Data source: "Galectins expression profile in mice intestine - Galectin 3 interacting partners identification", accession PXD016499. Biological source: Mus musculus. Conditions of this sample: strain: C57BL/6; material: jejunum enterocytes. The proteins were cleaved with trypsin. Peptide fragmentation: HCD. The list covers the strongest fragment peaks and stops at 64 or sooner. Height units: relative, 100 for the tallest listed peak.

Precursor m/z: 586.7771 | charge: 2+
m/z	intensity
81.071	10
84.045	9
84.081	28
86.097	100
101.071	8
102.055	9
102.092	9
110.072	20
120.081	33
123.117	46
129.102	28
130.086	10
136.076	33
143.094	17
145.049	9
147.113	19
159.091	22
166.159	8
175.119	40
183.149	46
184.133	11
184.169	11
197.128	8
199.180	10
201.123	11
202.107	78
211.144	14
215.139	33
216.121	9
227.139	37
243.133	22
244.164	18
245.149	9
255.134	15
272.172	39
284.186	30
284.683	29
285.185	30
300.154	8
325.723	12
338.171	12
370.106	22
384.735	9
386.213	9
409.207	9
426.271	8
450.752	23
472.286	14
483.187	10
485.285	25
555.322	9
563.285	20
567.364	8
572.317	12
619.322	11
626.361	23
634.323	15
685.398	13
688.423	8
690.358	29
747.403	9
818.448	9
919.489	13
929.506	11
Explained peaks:
175.12: y1+ +R
272.17: y2+ +P
472.29: y4+ +TV
619.32: y5+ +M(+15.99)
690.36: y6+ +A
450.75: y8++ +PI
370.11: b3+ +C(+39.99)EP
483.19: b4+ +I
555.32: y5-CH4SO+
626.36: y6-CH4SO+
84.05: imm. E-H2O
86.10: imm. L/I
102.06: imm. E
Peptide call: C(+39.99)EPIAM(+15.99)TVPR
Conf.: 75%